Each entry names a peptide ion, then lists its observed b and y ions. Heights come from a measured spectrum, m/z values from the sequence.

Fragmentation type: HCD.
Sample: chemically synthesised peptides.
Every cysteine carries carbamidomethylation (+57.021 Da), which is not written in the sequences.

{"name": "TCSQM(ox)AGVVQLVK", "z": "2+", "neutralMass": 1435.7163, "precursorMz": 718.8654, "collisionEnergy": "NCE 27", "mzs": [147.113, 246.181, 262.086, 349.118, 359.265, 477.176, 480.781, 487.324, 544.810, 586.392, 588.326, 624.212, 668.342, 685.461, 695.249, 742.482, 752.270, 813.519, 851.339, 950.407, 960.555, 1078.466, 1088.613, 1175.645, 1191.550, 1290.618], "intensities": [22, 25, 100, 14, 24, 14, 5, 38, 9, 41, 20, 14, 20, 12, 9, 73, 4, 72, 14, 9, 59, 11, 19, 98, 8, 7], "assignment": ["y1", "y2", "b2", "b3", "y3", "b4", "y9^2", "y4", "y10^2", "y5", "y11^2", "b5", "y12^2", "y6", "b6", "y7", "b7", "y8", "b8", "b9", "y9", "b10", "y10", "y11", "b11", "b12"]}

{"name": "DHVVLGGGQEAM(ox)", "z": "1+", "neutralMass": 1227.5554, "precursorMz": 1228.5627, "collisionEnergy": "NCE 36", "mzs": [166.053, 237.090, 253.093, 352.162, 366.133, 451.230, 551.213, 564.314, 608.234, 621.336, 665.256, 678.357, 735.378, 778.340, 863.437, 877.408, 992.480, 1063.517], "intensities": [3, 5, 62, 100, 3, 69, 1, 26, 2, 11, 7, 6, 6, 7, 8, 3, 9, 7], "assignment": ["y1", "y2", "b2", "b3", "y3", "b4", "y5", "b5", "y6", "b6", "y7", "b7", "b8", "y8", "b9", "y9", "b10", "b11"]}

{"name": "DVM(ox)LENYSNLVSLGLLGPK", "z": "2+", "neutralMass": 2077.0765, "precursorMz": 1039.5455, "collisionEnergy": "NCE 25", "mzs": [244.166, 301.187, 362.138, 414.271, 475.222, 584.377, 604.265, 718.308, 784.493, 881.371, 883.561, 932.498, 996.645, 1110.688, 1195.530, 1197.720, 1294.598, 1360.783, 1474.826, 1603.869, 1716.953], "intensities": [23, 66, 73, 10, 24, 52, 43, 8, 100, 50, 33, 12, 11, 35, 28, 88, 23, 47, 66, 38, 24], "assignment": ["y2", "y3", "b3", "y4", "b4", "y6", "b5", "b6", "y8", "b7", "y9", "y17^2", "y10", "y11", "b10", "y12", "b11", "y13", "y14", "y15", "y16"]}